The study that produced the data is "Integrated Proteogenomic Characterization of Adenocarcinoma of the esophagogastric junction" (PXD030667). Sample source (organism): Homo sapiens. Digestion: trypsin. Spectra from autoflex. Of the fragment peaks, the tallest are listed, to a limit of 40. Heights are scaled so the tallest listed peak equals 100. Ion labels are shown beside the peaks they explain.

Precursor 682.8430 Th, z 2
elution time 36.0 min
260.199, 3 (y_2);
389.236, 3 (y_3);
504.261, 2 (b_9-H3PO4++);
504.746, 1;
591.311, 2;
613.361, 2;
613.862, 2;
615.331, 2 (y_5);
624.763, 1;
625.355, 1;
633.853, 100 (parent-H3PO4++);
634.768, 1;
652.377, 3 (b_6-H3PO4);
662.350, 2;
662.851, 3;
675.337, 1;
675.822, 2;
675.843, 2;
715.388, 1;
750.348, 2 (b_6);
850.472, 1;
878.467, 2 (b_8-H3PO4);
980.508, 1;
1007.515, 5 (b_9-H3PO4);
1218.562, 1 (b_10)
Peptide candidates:
#1 LLS[+79.9663]REAPEELK - 90%
Modified residues: phosphorylation on S3
Calculated mass: 1363.6748 Da
Bonds covered: 4 of 10
Protein match: Mediator of RNA polymerase II transcription subunit 13-like (MED13L, Q71F56)
Position in protein: 2081-2091
Organism: Homo sapiens
Measured neutral mass: 1363.671 Da